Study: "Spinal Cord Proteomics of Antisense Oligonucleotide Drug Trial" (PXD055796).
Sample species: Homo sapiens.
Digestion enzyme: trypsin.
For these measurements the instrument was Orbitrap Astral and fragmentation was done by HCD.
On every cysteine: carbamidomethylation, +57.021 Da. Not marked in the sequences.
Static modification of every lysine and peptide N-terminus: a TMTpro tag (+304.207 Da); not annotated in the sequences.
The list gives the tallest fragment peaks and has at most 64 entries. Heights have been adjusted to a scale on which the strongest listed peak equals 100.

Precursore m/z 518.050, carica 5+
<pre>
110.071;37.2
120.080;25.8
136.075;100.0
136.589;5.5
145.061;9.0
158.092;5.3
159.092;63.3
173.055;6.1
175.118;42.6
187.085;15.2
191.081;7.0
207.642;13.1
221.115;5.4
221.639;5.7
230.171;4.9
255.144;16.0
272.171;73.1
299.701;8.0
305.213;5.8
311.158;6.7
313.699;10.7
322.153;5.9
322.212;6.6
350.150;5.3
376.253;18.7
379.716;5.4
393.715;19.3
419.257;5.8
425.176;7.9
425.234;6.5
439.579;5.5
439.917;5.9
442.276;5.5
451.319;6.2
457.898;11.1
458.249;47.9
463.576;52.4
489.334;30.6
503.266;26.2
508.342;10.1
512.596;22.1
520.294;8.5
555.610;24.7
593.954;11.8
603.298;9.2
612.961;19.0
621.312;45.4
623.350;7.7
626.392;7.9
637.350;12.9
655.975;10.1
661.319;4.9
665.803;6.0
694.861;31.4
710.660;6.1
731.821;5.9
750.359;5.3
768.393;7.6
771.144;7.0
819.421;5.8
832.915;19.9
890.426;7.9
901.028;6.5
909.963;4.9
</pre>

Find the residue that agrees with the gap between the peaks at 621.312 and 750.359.
Spacing 129.047 -> glutamate (E), residue mass 129.043.

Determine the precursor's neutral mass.
Evaluating 5 × (m/z − 1.00728) gives 2585.214 Da.

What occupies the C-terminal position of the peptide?
Arginine [R].

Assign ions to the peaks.
175.118: y1 +R
272.171: y2 +P
136.589: y2^2
458.249: y3 +W
621.312: y4 +Y
311.158: y4^2
750.359: y5 +E
376.253: b1 +A
489.334: b2 +I
626.392: b3 +H
313.699: b3^2
393.715: b4^2 +C
520.294: b6^2 +PR
637.350: b8^2 +PH
425.234: b8^3
694.861: b9^2 +D
463.576: b9^3
768.393: b10^2 +F
512.596: b10^3
832.915: b11^2 +E
555.610: b11^3
890.426: b12^2 +N(deam)
593.954: b12^3
612.961: b13^3 +G
655.975: b14^3 +E
158.092: y1-NH3
255.144: y2-NH3
221.115: y3-NH3^2
603.298: y4-H2O
145.061: internal N(deam)G-CO
173.055: internal N(deam)G
322.153: internal YW-CO
350.150: internal YW
110.071: H immonium
120.080: F immonium
136.075: Y immonium
159.092: W immonium
305.213: intact tag

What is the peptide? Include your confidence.
AIHCPRPHDFEN(deam)GEYWPR
Posterior probability: 95%
Alternatives: none in contention

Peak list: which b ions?
b1, b2, b3, b4, b6, b8, b9, b10, b11, b12, b13 and b14.